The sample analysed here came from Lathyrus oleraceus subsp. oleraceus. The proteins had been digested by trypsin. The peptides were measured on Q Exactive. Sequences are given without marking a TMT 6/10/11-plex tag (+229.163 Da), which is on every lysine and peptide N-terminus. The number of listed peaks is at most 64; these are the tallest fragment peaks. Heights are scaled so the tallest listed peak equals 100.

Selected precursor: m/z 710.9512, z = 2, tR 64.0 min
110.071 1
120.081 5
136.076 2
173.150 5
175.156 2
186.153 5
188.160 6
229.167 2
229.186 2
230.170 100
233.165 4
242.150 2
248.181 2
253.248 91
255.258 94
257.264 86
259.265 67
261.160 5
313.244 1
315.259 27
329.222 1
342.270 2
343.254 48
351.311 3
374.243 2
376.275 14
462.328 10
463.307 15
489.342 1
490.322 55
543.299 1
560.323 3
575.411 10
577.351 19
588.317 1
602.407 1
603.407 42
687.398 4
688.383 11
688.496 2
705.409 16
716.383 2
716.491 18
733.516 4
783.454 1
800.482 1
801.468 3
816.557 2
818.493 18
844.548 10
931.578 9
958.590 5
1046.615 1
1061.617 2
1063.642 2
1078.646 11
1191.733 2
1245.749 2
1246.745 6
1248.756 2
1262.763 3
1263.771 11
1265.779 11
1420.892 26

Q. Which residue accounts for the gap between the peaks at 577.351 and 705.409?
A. Delta = 128.058; match: glutamine (Q) (residue mass 128.059).

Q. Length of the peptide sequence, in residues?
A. Length: 8 residues.

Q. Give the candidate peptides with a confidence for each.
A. LFLLQNSK
Estimated probability: 99%

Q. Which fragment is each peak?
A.
  376.275 y1
  463.307 y2
  577.351 y3
  705.409 y4
  818.493 y5
  931.578 y6
  1078.646 y7
  343.254 b1
  490.322 b2
  603.407 b3
  716.491 b4
  844.548 b5
  958.590 b6
  560.323 y3-NH3
  687.398 y4-H2O
  688.383 y4-NH3
  800.482 y5-H2O
  801.468 y5-NH3
  1061.617 y7-NH3
  315.259 a1
  462.328 a2
  575.411 a3
  688.496 a4
  816.557 a5
  1420.892 precursor
  374.243 internal FLL
  120.081 imm(F)
  230.170 cleaved tag